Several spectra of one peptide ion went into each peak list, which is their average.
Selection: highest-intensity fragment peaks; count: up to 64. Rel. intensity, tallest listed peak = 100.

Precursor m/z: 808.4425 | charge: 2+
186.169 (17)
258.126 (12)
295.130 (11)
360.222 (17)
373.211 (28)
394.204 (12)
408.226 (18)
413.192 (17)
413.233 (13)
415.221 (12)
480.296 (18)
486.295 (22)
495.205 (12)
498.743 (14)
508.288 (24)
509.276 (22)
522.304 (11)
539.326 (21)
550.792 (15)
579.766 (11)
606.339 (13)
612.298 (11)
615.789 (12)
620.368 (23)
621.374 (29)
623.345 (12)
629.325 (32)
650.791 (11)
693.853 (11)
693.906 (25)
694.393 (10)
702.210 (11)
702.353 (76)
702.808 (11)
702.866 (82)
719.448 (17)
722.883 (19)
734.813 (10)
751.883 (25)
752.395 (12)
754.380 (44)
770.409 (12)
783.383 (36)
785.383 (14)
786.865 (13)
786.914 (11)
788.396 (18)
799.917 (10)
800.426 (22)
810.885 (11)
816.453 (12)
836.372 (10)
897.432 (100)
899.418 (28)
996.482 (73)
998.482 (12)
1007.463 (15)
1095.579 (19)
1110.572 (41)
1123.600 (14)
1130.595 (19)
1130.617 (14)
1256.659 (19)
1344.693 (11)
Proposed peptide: IVFFLVNC(cam)HLTPR
Estimated probability: 99%
Order not shown by the fragments: F4-L5, P12-R13
Annotation: b3 (360.22); y3 (373.21); int(VFF) (394.20); int(FFL) (408.23); y4 (486.30); y8^2+ (498.74); y5-17 (606.34); b5 (620.37); y5 (623.35); y11-17^2+ (693.85); y11^2+ (702.35); y11^2+ M+1 (702.87); b6 (719.45); y12^2+ (751.88); y12^2+ M+1 (752.40); y6 (783.38); prec-17^2+ (799.92); b7-17 (816.45); y7 (897.43); y8 (996.48); b9 (1130.60); y10 (1256.66); b11 (1344.69)

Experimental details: The sample comes from Zea mays. The peptide ions were fragmented by CID.